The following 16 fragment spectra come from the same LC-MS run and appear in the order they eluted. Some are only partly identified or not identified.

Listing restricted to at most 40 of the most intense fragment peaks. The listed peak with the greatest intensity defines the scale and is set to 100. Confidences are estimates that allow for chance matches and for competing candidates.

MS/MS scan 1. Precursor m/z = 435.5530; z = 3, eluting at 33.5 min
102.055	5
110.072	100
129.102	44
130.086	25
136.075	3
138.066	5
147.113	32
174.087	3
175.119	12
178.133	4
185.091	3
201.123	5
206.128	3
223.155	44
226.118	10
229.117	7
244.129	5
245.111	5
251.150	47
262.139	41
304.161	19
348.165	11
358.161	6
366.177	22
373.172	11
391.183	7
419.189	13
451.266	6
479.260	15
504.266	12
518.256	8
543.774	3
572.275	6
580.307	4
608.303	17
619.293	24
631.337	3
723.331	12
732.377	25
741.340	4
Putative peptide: NSQTDKLVN[+0.9840]ER
Confidence: moderate, 80%
Fragment matches:
ion	m/z
y_1	175.119
y_2	304.161
y_3	419.189
y_4	518.256
y_5	631.337
y_8-H2O^2	479.260
y_9-NH3^2	543.774
a_2	174.087
Imm-E	102.055

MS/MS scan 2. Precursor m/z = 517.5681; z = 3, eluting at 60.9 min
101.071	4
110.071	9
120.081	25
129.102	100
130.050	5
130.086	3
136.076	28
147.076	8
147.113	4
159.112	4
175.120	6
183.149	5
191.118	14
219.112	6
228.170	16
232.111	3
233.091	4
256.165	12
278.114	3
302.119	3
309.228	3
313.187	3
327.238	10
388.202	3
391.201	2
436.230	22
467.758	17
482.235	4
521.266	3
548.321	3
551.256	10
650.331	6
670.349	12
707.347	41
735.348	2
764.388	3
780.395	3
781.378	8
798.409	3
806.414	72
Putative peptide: YNTDC[+57.0215]VQGLTHS[+27.9949]K
Confidence: very low, 25%
Not ruled out: YNTDC[+57.0215]VQGLT[+27.9949]HSK, very low, 15%
Fragment matches for the first candidate:
ion	m/z
y_1	147.113
y_6	670.349
y_7	798.409
b_2	278.114
y_1-H2O	129.102
y_1-NH3	130.086
y_4-H2O	482.235
y_7-H2O	780.395
y_7-NH3	781.378
y_7-NH3^2	391.201
Imm-Q	101.071
Imm-H	110.071
Imm-Y	136.076

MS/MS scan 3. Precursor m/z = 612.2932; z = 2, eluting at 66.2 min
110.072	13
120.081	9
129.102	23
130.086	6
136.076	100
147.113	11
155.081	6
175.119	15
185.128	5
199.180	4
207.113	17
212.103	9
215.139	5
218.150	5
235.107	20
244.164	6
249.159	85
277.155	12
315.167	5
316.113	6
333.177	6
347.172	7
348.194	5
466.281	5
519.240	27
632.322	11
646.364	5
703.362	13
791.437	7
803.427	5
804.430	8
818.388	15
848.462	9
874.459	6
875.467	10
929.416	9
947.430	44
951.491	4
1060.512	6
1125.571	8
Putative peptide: YIEDAIGES[+27.9949]AK
Confidence: high, 90%
Molecular formula: C53H82N12O21
Species: Mus musculus
Fragment matches:
ion	m/z
y_1	147.113
y_2	218.150
y_3	333.177
y_5	519.240
y_6	632.322
y_7	703.362
y_8	818.388
y_9	947.430
y_10	1060.512
b_2	277.155
y_1-H2O	129.102
y_1-NH3	130.086
y_3-H2O	315.167
y_9-H2O	929.416
a_2	249.159
int AI	185.128
int EDA	316.113
Imm-Y	136.076

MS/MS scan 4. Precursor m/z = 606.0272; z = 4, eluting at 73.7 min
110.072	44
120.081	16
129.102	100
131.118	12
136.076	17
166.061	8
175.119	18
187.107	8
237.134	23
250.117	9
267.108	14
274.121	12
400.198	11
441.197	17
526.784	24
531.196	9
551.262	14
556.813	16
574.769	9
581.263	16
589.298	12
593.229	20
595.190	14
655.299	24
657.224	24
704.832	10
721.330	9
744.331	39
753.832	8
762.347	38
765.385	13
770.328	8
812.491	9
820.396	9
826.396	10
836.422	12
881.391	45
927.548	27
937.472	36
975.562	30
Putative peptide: [+27.9949]-THM[+15.9949]QDLKDVTNNVHYENYR
Confidence: low, 55%
Not ruled out: T[+27.9949]HM[+15.9949]QDLKDVTNNVHYENYR, very low, 30%
Species: Mus musculus
Fragment matches for the first candidate:
ion	m/z
y_1	175.119
y_4	581.263
y_5	744.331
y_6	881.391
y_6^2	441.197
y_10^2	655.299
y_11^2	704.832
y_12^2	762.347
y_13^2	826.396
y_13^3	551.262
b_2	267.108
b_5	657.224
b_12^2	721.330
y_12-NH3^2	753.832
b_5-CH4SO	593.229
int VH	237.134
int VHY	400.198
Imm-H	110.072
Imm-Y	136.076

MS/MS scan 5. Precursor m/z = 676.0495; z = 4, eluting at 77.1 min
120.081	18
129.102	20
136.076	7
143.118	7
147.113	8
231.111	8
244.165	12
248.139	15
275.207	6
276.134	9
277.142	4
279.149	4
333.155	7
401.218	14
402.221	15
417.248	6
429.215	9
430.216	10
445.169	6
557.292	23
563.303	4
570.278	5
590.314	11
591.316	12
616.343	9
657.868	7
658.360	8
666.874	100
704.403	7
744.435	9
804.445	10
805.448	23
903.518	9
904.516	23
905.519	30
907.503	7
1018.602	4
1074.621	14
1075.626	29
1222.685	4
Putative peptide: [+27.9949]-YKDSAQKDDMIFEDC[+57.0215]GNVPSEPK
Confidence: very low, 20%
Not ruled out: YK[+27.9949]DSAQKDDMIFEDC[+57.0215]GNVPSEPK, very low, 5%; YKDS[+27.9949]AQKDDMIFEDC[+57.0215]GNVPSEPK, very low, 5%
Fragment matches for the first candidate:
ion	m/z
y_1	147.113
y_2	244.165
y_5	557.292
y_5^2	279.149
y_1-H2O	129.102
Imm-F	120.081
Imm-Y	136.076

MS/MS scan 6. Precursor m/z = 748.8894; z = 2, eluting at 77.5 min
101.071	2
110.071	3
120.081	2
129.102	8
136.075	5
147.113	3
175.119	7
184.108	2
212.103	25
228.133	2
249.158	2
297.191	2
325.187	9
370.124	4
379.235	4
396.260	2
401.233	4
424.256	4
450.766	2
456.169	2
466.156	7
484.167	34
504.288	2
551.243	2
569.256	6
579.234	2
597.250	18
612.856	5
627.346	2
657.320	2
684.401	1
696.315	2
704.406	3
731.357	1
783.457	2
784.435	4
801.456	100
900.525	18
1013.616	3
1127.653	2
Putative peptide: [+27.9949]-EDPNLVPSISNKR
Confidence: high, 90%
Molecular formula: C63H105N19O23
Fragment matches:
ion	m/z
y_1	175.119
y_4	504.288
y_6	704.406
y_7	801.456
y_7^2	401.233
y_8	900.525
y_8^2	450.766
y_9	1013.616
y_10	1127.653
y_11^2	612.856
b_3	370.124
b_4	484.167
b_5	597.250
b_6	696.315
y_7-NH3	784.435
b_4-H2O	466.156
a_4	456.169
a_5	569.256
int PN-CO	184.108
int PN	212.103
int NL	228.133
int PNL	325.187
int PNLV	424.256
int PSISNK	627.346

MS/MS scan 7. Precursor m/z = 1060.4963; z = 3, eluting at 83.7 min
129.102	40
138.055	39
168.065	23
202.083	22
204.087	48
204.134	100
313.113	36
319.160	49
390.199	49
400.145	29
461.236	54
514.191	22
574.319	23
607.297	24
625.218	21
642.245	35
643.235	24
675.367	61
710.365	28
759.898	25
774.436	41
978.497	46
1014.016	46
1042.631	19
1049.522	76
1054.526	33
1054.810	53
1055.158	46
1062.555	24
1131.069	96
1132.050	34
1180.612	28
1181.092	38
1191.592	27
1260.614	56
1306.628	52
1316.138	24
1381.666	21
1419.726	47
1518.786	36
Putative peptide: ESNSNQC[+57.0215]VYAAHNSVVIDEC[+57.0215]KVTLAAN[+0.9840]GK
Confidence: very high, 99%
Molecular formula: C131H211N39O49S2
Species: Mus musculus
Fragment matches:
ion	m/z
y_2	204.134
y_3	319.160
y_4	390.199
y_5	461.236
y_6	574.319
y_7	675.367
y_8	774.436
y_10	1062.555
y_11	1191.592
y_12	1306.628
y_13	1419.726
y_13^2	710.365
y_14	1518.786
y_14^2	759.898
y_18^2	978.497
y_19^2	1014.016
y_20^2	1049.522
y_21^2	1131.069
y_22^2	1180.612
y_23^2	1260.614
y_25^2	1381.666
y_1-H2O	129.102
y_24-NH3^2	1316.138
b_3-H2O	313.113
b_4-H2O	400.145
b_5-H2O	514.191
b_6-H2O	642.245
b_6-NH3	643.235
parent-NH3^3	1054.810
int SN	202.083

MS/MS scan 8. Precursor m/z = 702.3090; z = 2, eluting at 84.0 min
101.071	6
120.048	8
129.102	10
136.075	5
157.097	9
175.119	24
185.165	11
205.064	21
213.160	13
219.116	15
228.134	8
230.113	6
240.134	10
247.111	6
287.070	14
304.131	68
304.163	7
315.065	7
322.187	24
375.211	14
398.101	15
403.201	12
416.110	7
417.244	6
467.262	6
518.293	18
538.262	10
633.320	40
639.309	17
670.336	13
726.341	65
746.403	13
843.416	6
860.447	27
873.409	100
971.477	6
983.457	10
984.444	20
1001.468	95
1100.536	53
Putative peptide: C[+47.9847]YTQNIDTLER
Confidence: high, 85%
Molecular formula: C56H90N16O24S
Species: Mus musculus
Fragment matches:
ion	m/z
y_1	175.119
y_2	304.163
y_3	417.244
y_4	518.293
y_5	633.320
y_6	746.403
y_7	860.447
b_2	315.065
b_3	416.110
y_7-NH3	843.416
y_8-NH3	971.477
b_3-H2O	398.101
a_2	287.070
Imm-Q	101.071
Imm-Y	136.075

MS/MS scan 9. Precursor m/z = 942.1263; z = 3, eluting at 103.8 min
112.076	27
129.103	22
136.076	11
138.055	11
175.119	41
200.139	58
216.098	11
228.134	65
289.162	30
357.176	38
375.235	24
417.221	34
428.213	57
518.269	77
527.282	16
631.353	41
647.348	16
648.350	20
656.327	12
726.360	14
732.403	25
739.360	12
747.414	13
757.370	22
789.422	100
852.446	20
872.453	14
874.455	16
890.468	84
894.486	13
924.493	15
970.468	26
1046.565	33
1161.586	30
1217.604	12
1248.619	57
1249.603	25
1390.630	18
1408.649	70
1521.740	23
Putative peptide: NLEAVETLGSTSTIC[+57.0215]SDK[+27.9949]TGTLTQNR
Confidence: high, 90%
Molecular formula: C114H194N34O47S
Fragment matches:
ion	m/z
y_1	175.119
y_2	289.162
y_3	417.221
y_4	518.269
y_5	631.353
y_6	732.403
y_7	789.422
y_8	890.468
y_9	1046.565
y_10	1161.586
y_11	1248.619
y_12	1408.649
y_13	1521.740
b_2	228.134
b_3	357.176
b_4	428.213
b_5	527.282
b_6	656.327
b_7	757.370
y_8-H2O	872.453
y_12-H2O	1390.630
b_7-H2O	739.360
b_8-H2O	852.446
a_2	200.139

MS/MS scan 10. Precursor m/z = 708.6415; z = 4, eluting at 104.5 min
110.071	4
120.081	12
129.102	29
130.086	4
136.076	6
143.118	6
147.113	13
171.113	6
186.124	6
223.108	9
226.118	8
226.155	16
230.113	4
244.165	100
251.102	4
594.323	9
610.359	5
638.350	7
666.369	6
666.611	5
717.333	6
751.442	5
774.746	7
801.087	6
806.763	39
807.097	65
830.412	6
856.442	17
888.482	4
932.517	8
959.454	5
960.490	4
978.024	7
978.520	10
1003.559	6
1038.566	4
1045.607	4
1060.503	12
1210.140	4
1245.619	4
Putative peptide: VAPPGLTQIPQIQK[+57.0215]TEISFRPNDPK
Confidence: very low, 20%
Not ruled out: VAPPGLTQIPQIQKTE[+57.0215]ISFRPNDPK, very low, 15%
Fragment matches for the first candidate:
ion	m/z
y_1	147.113
y_2	244.165
y_8	960.490
y_16^2	978.024
b_2	171.113
y_1-H2O	129.102
y_1-NH3	130.086
y_2-H2O	226.155
a_2	143.118
int PPGLTQ	594.323
int PGLTQI	610.359
Imm-F	120.081
y_16^2 iso1	978.520

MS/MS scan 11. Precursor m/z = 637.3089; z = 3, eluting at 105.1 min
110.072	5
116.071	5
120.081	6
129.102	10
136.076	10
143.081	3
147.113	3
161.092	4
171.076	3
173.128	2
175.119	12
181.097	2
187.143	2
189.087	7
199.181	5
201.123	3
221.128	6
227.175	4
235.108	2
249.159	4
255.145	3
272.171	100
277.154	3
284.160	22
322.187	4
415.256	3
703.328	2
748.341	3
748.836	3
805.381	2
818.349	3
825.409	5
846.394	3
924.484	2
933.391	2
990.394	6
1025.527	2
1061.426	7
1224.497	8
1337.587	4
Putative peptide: STILYAGN[+0.9840]DKWC[+57.0215]LDPR
Confidence: moderate, 80%
Fragment matches:
ion	m/z
y_1	175.119
y_2	272.171
y_6	846.394
y_12^2	748.341
b_2	189.087
b_4	415.256
y_2-NH3	255.145
b_2-H2O	171.076
b_3-H2O	284.160
a_2	161.092
int IL-CO	199.181
int IL	227.175
int YA	235.108
int LY-CO	249.159
int LY	277.154
Imm-Y	136.076
y_12^2 iso1	748.836

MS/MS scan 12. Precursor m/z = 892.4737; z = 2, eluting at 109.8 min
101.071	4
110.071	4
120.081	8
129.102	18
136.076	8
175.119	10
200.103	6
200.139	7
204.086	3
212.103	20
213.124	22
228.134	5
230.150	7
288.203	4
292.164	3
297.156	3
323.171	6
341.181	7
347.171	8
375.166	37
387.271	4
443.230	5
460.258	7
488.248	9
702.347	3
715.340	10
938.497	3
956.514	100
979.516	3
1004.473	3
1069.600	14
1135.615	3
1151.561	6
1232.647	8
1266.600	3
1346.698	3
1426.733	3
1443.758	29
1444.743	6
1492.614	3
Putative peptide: [+27.9949]-IAQPNYIPTQQDVLR
Confidence: high, 85%
Molecular formula: C79H126N22O25
Species: Mus musculus
Fragment matches:
ion	m/z
y_1	175.119
y_2	288.203
y_3	387.271
y_8	956.514
y_9	1069.600
y_11	1346.698
y_12	1443.758
b_2	213.124
b_3	341.181
b_6	715.340
y_8-H2O	938.497
y_12-NH3	1426.733
b_3-H2O	323.171
int AQ	200.103
int PN	212.103
int AQP	297.156
int PNY	375.166
int PNYI	488.248
Imm-Q	101.071
Imm-Y	136.076

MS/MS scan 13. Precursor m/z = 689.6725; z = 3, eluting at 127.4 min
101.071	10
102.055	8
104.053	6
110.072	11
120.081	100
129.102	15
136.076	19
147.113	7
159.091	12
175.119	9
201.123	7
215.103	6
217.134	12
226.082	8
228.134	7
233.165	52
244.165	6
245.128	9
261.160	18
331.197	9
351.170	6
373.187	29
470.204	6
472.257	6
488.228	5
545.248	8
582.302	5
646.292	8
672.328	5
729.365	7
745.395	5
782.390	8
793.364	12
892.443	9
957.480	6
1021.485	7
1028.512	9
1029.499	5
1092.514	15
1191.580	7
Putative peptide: FLS[+27.9949]QPFQVAEVFTGHM[+15.9949]GK
Confidence: moderate, 75%
Not ruled out: [+27.9949]-FLSQPFQVAEVFTGHM[+15.9949]GK, very low, 10%
Species: Mus musculus
Fragment matches for the first candidate:
ion	m/z
y_1	147.113
y_3	351.170
y_4	488.228
y_5	545.248
y_6	646.292
y_7	793.364
y_8	892.443
y_9	1021.485
y_10	1092.514
y_11	1191.580
y_14^2	782.390
b_2	261.160
y_1-H2O	129.102
y_6-CH4SO	582.302
y_7-CH4SO	729.365
b_8-H2O	957.480
b_9-H2O	1028.512
b_9-NH3	1029.499
a_2	233.165
int PF-CO	217.134
int QV	228.134
int PF	245.128
int QPF	373.187
int PFQV	472.257
Imm-Q	101.071
Imm-E	102.055
Imm-M	104.053
Imm-H	110.072
Imm-F	120.081

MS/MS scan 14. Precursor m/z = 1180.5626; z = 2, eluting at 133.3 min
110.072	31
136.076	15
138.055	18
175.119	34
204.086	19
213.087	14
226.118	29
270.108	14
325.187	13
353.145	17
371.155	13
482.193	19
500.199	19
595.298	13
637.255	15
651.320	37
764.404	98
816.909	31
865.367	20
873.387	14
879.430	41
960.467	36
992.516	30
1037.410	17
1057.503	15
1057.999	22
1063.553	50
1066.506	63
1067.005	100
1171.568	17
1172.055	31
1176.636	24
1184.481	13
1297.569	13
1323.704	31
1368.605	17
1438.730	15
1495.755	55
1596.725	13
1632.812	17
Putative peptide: S[+27.9949]IPDGTEHGDFLALDLGGTNFR
Confidence: low, 55%
Not ruled out: [+27.9949]-SIPDGTEHGDFLALDLGGTNFR, very low, 25%
Species: Mus musculus
Fragment matches for the first candidate:
ion	m/z
y_1	175.119
y_6	651.320
y_7	764.404
y_8	879.430
y_9	992.516
y_10	1063.553
y_11	1176.636
y_12	1323.704
y_13	1438.730
y_14	1495.755
y_15	1632.812
y_15^2	816.909
y_18^2	960.467
y_20^2	1066.506
b_8	865.367
b_10	1037.410
b_11	1184.481
b_12	1297.569
b_13	1368.605
b_15	1596.725
y_20-H2O^2	1057.503
y_20-NH3^2	1057.999
parent-NH3^2	1172.055
int PD	213.087
int PDG	270.108
int PDGT	371.155
int PDGTE	500.199
int PDGTEH	637.255
Imm-H	110.072
y_20^2 iso1	1067.005

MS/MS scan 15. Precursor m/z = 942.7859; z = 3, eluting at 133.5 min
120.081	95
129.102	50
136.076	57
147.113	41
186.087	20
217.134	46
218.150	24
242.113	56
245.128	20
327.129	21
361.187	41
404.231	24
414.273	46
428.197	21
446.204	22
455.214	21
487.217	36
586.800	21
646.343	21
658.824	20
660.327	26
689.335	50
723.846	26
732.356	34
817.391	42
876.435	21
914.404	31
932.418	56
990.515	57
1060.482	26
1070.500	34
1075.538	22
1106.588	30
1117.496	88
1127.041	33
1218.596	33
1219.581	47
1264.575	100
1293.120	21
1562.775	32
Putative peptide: SGPFGQIFRPDNFVFGQS[+27.9949]GAGNNWAK
Confidence: high, 90%
Molecular formula: C129H180N36O37
Fragment matches:
ion	m/z
y_1	147.113
y_2	218.150
y_3	404.231
y_6	689.335
y_8	817.391
y_9	932.418
y_10	1060.482
y_11	1117.496
y_12	1264.575
y_19^2	1070.500
y_20^2	1127.041
y_22^2	1219.581
y_23^2	1293.120
b_3	242.113
b_5	446.204
b_9	990.515
b_12^2	658.824
b_13^2	732.356
b_14	1562.775
y_1-H2O	129.102
y_9-H2O	914.404
b_5-H2O	428.197
b_13-NH3^2	723.846
int GQ	186.087
int PF-CO	217.134
int PF	245.128
int PDN	327.129
int NFV	361.187
Imm-F	120.081

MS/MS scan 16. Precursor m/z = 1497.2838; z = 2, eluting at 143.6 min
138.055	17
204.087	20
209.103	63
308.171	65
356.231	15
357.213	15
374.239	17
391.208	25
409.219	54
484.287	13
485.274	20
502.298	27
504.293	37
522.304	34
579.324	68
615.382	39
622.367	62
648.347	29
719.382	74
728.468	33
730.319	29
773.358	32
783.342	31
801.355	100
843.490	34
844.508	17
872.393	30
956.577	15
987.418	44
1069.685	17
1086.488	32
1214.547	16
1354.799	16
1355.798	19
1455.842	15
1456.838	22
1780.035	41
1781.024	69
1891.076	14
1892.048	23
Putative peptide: AHVTLGC[+47.9847]AADVQPVQTGLDLLDILQQVK
Confidence: high, 90%
Molecular formula: C129H217N35O44S
Species: Mus musculus
Fragment matches:
ion	m/z
y_3	374.239
y_4	502.298
y_5	615.382
y_6	728.468
y_7	843.490
y_8	956.577
y_12	1354.799
y_13	1455.842
y_16	1780.035
b_2	209.103
b_3	308.171
b_4	409.219
b_5	522.304
b_6	579.324
b_7	730.319
b_8	801.355
b_9	872.393
b_10	987.418
b_11	1086.488
b_12	1214.547
y_3-H2O	356.231
y_3-NH3	357.213
y_4-H2O	484.287
y_4-NH3	485.274
b_4-H2O	391.208
b_5-H2O	504.293
b_8-H2O	783.342
a_8	773.358
y_12 iso1	1355.798
y_13 iso1	1456.838
y_16 iso1	1781.024

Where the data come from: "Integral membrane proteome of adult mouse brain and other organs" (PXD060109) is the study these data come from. Sample origin: Mus musculus. The sample: genotype: wild type; material: forebrain; extract: integral membrane fraction (carbonate-extracted); time: adult. The protease here was trypsin.